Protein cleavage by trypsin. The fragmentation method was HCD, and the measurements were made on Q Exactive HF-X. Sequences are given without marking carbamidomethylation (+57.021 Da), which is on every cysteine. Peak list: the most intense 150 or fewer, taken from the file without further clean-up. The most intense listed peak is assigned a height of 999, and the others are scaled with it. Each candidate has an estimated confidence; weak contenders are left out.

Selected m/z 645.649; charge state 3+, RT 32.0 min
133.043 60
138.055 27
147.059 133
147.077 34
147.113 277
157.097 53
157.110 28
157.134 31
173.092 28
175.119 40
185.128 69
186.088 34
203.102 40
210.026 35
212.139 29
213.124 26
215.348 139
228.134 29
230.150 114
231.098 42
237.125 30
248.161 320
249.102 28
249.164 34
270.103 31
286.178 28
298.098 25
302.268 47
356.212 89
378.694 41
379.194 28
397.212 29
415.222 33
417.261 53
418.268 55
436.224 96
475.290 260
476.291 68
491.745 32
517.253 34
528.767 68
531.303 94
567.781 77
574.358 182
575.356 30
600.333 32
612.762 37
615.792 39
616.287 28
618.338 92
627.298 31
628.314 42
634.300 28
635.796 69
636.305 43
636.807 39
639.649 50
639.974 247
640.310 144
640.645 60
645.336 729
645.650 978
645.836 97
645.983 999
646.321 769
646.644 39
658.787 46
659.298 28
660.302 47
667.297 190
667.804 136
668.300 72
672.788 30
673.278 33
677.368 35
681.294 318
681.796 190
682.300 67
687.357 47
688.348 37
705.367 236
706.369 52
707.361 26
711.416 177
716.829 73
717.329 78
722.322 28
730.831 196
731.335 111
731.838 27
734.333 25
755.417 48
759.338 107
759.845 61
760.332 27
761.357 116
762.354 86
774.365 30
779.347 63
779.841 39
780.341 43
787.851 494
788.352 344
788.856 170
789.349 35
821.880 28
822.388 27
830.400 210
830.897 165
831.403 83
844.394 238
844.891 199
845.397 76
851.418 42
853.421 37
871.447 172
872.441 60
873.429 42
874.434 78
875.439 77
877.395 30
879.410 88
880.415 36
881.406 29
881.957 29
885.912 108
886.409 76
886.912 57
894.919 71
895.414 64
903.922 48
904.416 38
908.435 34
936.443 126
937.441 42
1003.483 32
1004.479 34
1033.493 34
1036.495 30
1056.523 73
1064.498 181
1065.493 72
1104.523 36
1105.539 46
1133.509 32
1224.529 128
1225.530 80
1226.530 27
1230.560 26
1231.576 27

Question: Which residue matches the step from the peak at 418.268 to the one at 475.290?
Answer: The separation is 57.022, consistent with glycine (G) at residue mass 57.021.

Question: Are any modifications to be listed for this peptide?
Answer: Yes, specifically methylation on R1.

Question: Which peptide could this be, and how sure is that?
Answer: R(me)LFNSSCGQCHVGGITK
Confidence: very strong, 99%
Runners-up: none found

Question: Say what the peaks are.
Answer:
imm C(cam): 133.043
y1: 147.113
int. VG: 157.097
int. GQ: 186.088
int. GGI: 228.134
y2-H2O: 230.150
y2: 248.161
y2 13C: 249.164
int. CH-CO: 270.103
int. CH: 298.098
y7 2+: 356.212
y4: 418.268
y8 2+: 436.224
y5: 475.290
y5 13C: 476.291
y9-NH3 2+: 491.745
y10 2+: 528.767
y6: 574.358
y6 13C: 575.356
b10 2+: 612.762
precursor-H2O 3+: 639.649
precursor-NH3 3+: 639.974
precursor-NH3 3+ 13C: 640.310
precursor-NH3 3+ 13C2: 640.645
precursor 3+: 645.650
precursor 3+ 13C: 645.983
precursor 3+ 13C2: 646.321
b11-NH3 2+: 672.788
b11 2+: 681.294
b11 2+ 13C: 681.796
b11 2+ 13C2: 682.300
y7: 711.416
b12-NH3 2+: 722.322
b12 2+: 730.831
b12 2+ 13C: 731.335
b12 2+ 13C2: 731.838
b13 2+: 759.338
b13 2+ 13C: 759.845
b14-NH3 2+: 779.347
b14 2+: 787.851
b14 2+ 13C: 788.352
b14 2+ 13C2: 788.856
b15 2+: 844.394
b15 2+ 13C: 844.891
b15 2+ 13C2: 845.397
a7: 851.418
y8: 871.447
b7: 879.410
b7 13C: 880.415
b16-H2O 2+: 885.912
b16-H2O 2+ 13C: 886.409
b16-H2O 2+ 13C2: 886.912
b16 2+: 894.919
b16 2+ 13C: 895.414
b8: 936.443
b8 13C: 937.441
a9: 1036.495
y10: 1056.523
b9: 1064.498
b9 13C: 1065.493
b10: 1224.529
b10 13C: 1225.530
b10 13C2: 1226.530

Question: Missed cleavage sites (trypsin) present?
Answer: None were missed.

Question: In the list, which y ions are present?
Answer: y1, y2, y4, y5, y6, y7, y8 and y10.

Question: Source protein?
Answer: Photosystem II extrinsic protein V (psbV, D1J771), residues 55 to 71.